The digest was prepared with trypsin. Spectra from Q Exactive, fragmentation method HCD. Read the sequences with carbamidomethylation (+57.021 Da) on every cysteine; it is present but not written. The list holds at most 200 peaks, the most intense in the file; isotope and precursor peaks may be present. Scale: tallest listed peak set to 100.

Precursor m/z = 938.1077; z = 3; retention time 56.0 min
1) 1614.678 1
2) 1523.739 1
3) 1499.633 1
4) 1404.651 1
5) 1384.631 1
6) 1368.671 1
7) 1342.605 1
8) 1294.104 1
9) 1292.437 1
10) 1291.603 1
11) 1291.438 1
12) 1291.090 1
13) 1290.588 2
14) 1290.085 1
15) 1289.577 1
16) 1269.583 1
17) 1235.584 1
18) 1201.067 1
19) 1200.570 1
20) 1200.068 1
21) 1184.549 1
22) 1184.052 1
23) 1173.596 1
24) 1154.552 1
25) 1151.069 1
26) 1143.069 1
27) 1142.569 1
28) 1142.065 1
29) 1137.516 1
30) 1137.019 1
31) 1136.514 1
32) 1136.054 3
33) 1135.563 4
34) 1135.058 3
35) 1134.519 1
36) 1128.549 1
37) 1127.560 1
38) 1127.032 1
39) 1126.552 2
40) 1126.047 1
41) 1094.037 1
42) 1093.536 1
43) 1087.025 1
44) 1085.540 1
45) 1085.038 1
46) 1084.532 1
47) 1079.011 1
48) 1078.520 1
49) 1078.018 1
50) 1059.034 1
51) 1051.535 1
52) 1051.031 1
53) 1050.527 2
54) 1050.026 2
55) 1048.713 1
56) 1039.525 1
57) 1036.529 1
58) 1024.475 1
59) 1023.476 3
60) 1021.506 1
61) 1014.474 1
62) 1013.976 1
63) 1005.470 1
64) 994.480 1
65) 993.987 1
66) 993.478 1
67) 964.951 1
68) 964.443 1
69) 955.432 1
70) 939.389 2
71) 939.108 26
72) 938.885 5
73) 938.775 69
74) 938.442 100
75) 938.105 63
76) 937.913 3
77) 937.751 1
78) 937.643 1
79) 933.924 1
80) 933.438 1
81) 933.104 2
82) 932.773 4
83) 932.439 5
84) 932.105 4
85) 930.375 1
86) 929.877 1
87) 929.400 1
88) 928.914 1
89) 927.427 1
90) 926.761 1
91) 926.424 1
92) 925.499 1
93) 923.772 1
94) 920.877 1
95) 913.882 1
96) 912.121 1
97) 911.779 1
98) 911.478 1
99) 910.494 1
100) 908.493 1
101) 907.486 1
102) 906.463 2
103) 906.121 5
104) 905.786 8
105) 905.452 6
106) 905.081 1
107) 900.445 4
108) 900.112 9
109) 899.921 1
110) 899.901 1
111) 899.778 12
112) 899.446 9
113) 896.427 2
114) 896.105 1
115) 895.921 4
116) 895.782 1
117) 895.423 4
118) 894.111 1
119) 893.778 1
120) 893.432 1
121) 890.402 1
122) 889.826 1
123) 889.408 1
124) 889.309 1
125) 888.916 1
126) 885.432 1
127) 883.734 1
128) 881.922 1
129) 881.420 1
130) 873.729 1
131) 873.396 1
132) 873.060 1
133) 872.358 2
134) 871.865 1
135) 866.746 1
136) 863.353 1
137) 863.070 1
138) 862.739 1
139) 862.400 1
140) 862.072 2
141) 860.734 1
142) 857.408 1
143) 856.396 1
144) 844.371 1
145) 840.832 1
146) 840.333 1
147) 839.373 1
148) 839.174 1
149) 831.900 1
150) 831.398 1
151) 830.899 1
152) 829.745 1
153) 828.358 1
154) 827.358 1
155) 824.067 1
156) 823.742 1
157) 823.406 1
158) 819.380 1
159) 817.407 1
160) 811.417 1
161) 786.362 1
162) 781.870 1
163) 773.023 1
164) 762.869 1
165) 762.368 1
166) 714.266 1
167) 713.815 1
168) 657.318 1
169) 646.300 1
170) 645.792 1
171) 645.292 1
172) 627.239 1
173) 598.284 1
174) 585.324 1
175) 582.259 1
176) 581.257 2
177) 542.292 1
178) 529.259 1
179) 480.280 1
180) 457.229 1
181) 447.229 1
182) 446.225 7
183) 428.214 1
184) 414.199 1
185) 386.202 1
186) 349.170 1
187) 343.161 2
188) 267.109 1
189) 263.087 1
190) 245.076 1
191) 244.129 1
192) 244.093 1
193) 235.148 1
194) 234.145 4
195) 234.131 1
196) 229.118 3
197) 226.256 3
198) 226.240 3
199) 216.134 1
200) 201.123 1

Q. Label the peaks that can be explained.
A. y2 = 234.145; y3 = 349.170; y4 = 446.225; y5 = 627.239; y6 = 714.266; y7 = 827.358; y8 = 926.424; y9 = 1023.476; y11 = 1289.577; y11++ = 645.292; y12++ = 713.815; y16++ = 899.921; y17++ = 964.443; y18++ = 1013.976; y21++ = 1200.068; y22++ = 1235.584; y23+++ = 862.072; y24+++ = 905.081; b2 = 229.118; b3 = 343.161; b4 = 414.199; b5 = 542.292; b6 = 657.318; b7 = 786.362; b8 = 885.432; b9 = 1014.474; b14 = 1523.739; b14++ = 762.368; b15++ = 830.899; b16++ = 895.423; b18++ = 993.478; b19++ = 1050.026; b20++ = 1093.536; b21++ = 1184.052; y2-H2O = 216.134; y4-H2O = 428.214; y5-H3PO4 = 529.259; y9-H3PO4 = 925.499; y9-H2O = 1005.470; y10-H2O = 1134.519; y17-H2O++ = 955.432; y20-H3PO4++ = 1087.025; y21-H3PO4++ = 1151.069; b13-H2O = 1368.671; b20-H2O++ = 1084.532; b21-H3PO4++ = 1135.058; a2 = 201.123; a4 = 386.202; parent-H3PO4+++ = 905.452; parent-H2O+++ = 932.105; parent+++ = 938.105; internal EN = 244.093; internal KD = 244.129; internal DE = 245.076; internal HE = 267.109; y2 M+1 = 235.148; y4 M+1 = 447.229; y11++ M+1 = 645.792; y11++ M+2 = 646.300; b14++ M+1 = 762.869; y7 M+1 = 828.358; b15++ M+1 = 831.398; b15++ M+2 = 831.900; y23+++ M+1 = 862.400; y23+++ M+2 = 862.739; y23+++ M+3 = 863.070; b16++ M+1 = 895.921; b16++ M+2 = 896.427; parent-H3PO4+++ M+1 = 905.786; parent-H3PO4+++ M+2 = 906.121; parent-H3PO4+++ M+3 = 906.463; y8 M+1 = 927.427; parent-H2O+++ M+1 = 932.439; parent-H2O+++ M+2 = 932.773; parent-H2O+++ M+3 = 933.104; parent+++ M+1 = 938.442; parent+++ M+2 = 938.775; parent+++ M+3 = 939.108; y17++ M+1 = 964.951; b18++ M+1 = 993.987; b18++ M+2 = 994.480; y9 M+1 = 1024.475; b19++ M+1 = 1050.527; b19++ M+2 = 1051.031; b19++ M+3 = 1051.535; b20-H2O++ M+1 = 1085.038; b20-H2O++ M+2 = 1085.540; b20++ M+1 = 1094.037; b21-H3PO4++ M+1 = 1135.563; b21++ M+1 = 1184.549; y21++ M+1 = 1200.570; y21++ M+2 = 1201.067

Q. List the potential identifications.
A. VENAKDEVEISATHHEPVIST[Phospho]PDSK
Match confidence: secure